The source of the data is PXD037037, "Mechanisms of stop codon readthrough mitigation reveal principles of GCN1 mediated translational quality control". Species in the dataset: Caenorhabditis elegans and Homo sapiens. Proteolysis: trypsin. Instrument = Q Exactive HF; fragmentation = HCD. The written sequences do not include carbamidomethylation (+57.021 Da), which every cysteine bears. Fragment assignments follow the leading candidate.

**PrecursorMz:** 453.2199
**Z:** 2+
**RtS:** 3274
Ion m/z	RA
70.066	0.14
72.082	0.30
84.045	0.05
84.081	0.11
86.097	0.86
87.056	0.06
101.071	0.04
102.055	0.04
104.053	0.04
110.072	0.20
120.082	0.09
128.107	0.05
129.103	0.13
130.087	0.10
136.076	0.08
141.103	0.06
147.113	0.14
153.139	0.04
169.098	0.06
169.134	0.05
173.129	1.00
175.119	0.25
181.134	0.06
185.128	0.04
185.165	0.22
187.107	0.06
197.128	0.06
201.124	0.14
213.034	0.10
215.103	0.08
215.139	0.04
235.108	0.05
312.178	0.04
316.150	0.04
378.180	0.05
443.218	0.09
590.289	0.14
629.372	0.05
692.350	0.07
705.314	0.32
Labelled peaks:
* 86.097 = Imm-L/I
* 104.053 = Imm-M
* 110.072 = Imm-H
* 120.082 = Imm-F
* 173.129 = a2
* 175.119 = y1
* 201.124 = b2
* 312.178 = y2
* 316.150 = b3
* 443.218 = y3
* 590.289 = y4
* 705.314 = y5
Peptide: SIDFMHR (confidence 0.95)
Mods: none
Formula: C39H60N12O11S
Matched intensity: 58%
Cleavages seen: 5 of 6
Neutral mass: 904.425 Da